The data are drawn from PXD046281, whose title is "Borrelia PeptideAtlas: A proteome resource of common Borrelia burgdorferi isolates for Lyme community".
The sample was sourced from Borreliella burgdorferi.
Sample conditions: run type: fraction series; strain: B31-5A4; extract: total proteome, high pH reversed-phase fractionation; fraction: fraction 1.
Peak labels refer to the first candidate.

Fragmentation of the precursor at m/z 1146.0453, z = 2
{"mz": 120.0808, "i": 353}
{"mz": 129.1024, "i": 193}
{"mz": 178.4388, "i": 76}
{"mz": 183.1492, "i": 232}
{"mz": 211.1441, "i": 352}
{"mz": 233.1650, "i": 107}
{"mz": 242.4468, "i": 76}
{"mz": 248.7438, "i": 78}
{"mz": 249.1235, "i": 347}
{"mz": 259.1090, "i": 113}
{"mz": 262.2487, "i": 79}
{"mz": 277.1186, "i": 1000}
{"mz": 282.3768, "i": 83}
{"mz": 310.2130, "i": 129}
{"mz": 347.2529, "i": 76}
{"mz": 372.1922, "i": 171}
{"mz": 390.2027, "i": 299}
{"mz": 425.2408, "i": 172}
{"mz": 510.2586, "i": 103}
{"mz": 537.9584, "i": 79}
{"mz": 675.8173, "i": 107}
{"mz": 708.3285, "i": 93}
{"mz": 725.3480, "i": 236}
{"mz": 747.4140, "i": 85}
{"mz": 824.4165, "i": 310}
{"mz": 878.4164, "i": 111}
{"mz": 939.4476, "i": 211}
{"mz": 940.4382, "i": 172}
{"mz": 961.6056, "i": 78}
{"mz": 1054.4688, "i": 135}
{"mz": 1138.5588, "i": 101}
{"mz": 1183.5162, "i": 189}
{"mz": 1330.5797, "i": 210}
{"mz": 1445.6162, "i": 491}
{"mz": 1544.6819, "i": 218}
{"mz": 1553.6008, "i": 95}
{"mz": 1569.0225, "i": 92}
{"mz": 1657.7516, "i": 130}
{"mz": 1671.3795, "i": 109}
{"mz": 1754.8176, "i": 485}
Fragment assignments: 510.2586 (y4); 725.3480 (y6); 824.4165 (y7); 939.4476 (y8); 1054.4688 (y9); 1183.5162 (y10); 1330.5797 (y11); 1445.6162 (y12); 1544.6819 (y13); 1657.7516 (y14); 1754.8176 (y15); 277.1186 (b2); 390.2027 (b3); 747.4140 (b6); 129.1024 (y1-H2O); 708.3285 (y6-NH3); 259.1090 (b2-H2O); 372.1922 (b3-H2O); 249.1235 (a2); 183.1492 (internal PL-CO); 211.1441 (internal PL); 310.2130 (internal PLV); 425.2408 (internal PLVD); 120.0808 (Imm-F); 940.4382 (y8 13C)
Candidate peptides:
- EFLFPLVDFEDN[+0.9840]VNTSFEK [secure]
Chemical formula: C107H151N21O35; Theoretical neutral mass: 2290.0681 Da; Precursor error: +3.4 ppm; Residues whose order the peaks leave open: E1-F2, N14-T15, S16-K19